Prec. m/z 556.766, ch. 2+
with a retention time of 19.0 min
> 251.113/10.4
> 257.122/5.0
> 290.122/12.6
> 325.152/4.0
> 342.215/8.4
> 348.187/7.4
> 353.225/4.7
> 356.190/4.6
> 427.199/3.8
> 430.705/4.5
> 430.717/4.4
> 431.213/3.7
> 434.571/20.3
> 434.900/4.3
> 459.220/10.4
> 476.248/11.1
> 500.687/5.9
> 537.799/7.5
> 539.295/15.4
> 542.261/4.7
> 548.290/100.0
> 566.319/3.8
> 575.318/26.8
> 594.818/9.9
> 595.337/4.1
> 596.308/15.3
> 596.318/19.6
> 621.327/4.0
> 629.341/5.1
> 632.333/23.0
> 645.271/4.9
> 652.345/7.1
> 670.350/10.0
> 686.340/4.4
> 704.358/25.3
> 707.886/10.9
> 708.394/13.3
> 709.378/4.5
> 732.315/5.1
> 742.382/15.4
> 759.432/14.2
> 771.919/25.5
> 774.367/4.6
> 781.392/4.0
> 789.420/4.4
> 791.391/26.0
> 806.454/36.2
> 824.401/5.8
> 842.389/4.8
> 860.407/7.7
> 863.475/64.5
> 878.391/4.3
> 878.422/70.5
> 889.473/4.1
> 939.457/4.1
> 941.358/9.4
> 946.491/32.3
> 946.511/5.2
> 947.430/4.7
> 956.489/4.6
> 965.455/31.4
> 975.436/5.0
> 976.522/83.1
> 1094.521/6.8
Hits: {"FSSSEVQNSK": "99%"}
Modifications: none
Calculated monoisotopic mass: 1111.5146 Da
Explained intensity: 24%
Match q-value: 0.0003
Precursor neutral mass: 1111.517 Da
Assigned peaks:
> 251.113/10.4 = none
> 257.122/5.0 = none
> 290.122/12.6 = none
> 325.152/4.0 = none
> 342.215/8.4 = none
> 348.187/7.4 = y3
> 353.225/4.7 = none
> 356.190/4.6 = none
> 427.199/3.8 = none
> 430.705/4.5 = y8-H2O++
> 430.717/4.4 = none
> 431.213/3.7 = none
> 434.571/20.3 = none
> 434.900/4.3 = none
> 459.220/10.4 = y4-NH3
> 476.248/11.1 = y4
> 500.687/5.9 = none
> 537.799/7.5 = none
> 539.295/15.4 = none
> 542.261/4.7 = none
> 548.290/100.0 = none
> 566.319/3.8 = none
> 575.318/26.8 = y5
> 594.818/9.9 = none
> 595.337/4.1 = none
> 596.308/15.3 = none
> 596.318/19.6 = none
> 621.327/4.0 = none
> 629.341/5.1 = none
> 632.333/23.0 = none
> 645.271/4.9 = none
> 652.345/7.1 = none
> 670.350/10.0 = none
> 686.340/4.4 = none
> 704.358/25.3 = y6
> 707.886/10.9 = none
> 708.394/13.3 = none
> 709.378/4.5 = none
> 732.315/5.1 = none
> 742.382/15.4 = none
> 759.432/14.2 = none
> 771.919/25.5 = none
> 774.367/4.6 = y7-NH3
> 781.392/4.0 = none
> 789.420/4.4 = none
> 791.391/26.0 = y7
> 806.454/36.2 = none
> 824.401/5.8 = none
> 842.389/4.8 = none
> 860.407/7.7 = y8-H2O
> 863.475/64.5 = none
> 878.391/4.3 = none
> 878.422/70.5 = y8
> 889.473/4.1 = none
> 939.457/4.1 = none
> 941.358/9.4 = none
> 946.491/32.3 = none
> 946.511/5.2 = none
> 947.430/4.7 = none
> 956.489/4.6 = none
> 965.455/31.4 = y9
> 975.436/5.0 = none
> 976.522/83.1 = none
> 1094.521/6.8 = none

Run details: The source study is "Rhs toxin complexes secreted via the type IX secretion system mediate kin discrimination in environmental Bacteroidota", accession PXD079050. In terms of species, the sample is from Chryseobacterium nematophagum. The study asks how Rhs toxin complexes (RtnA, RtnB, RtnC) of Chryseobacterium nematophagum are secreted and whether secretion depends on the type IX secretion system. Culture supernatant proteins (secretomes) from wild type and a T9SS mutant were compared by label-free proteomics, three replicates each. Experimental condition: material: culture supernatant (secreted proteins); genotype: wild type; time: overnight culture; extract: TCA precipitation. Digested with trypsin. The mass spectrometer used for acquisition was timsTOF HT.